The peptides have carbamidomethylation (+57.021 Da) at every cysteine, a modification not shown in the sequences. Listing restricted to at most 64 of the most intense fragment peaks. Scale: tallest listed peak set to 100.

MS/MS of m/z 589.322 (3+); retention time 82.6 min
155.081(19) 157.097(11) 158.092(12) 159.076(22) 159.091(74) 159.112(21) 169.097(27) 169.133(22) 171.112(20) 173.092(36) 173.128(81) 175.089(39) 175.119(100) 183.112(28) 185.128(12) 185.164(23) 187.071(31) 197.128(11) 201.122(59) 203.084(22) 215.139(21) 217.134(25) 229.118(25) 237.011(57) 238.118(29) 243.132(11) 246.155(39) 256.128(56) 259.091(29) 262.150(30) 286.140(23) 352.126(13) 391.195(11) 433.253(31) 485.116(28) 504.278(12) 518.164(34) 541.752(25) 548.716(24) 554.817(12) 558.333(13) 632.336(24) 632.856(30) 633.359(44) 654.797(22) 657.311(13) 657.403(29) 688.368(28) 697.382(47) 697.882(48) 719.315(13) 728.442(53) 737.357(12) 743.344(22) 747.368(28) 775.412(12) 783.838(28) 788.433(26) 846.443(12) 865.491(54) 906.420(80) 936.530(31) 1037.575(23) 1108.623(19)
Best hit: ATTVEGVATAHAVAQLAR
Conf.: firm, 99%
Runners-up: none
Backbone bonds with an ion: 12 of 17; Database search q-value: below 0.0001; From protein: Glycerol-3-phosphate dehydrogenase [NAD(P)+] (gpsA, Q5LLR6); Protein positions: 266-283; Order not fixed by the main ion series: A1-T2, T3-V4, G6-V7, A14-L16
Fragment annotation: 175.119 is y1; 256.128 is b3-H2O; 865.491 is y8; 728.442 is y7; 697.882 is y14 2+ iso1; 697.382 is y14 2+; 633.359 is y13 2+ iso1; 246.155 is y2; 173.092 is b2; 936.530 is y9; 433.253 is y8 2+; 632.856 is y13 2+; 657.403 is y6; 688.368 is y14-H2O 2+; 788.433 is y16-H2O 2+; 286.140 is internal VEG; 1037.575 is y10; 1108.623 is y11; 155.081 is b2-H2O; 558.333 is y5; 158.092 is y1-NH3; 554.817 is y11 2+

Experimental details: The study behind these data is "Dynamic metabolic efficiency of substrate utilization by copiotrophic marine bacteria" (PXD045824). The study's record names Alteromonas macleodii and Ruegeria pomeroyi DSS-3. Enzyme: trypsin. The spectra were recorded on Orbitrap Fusion.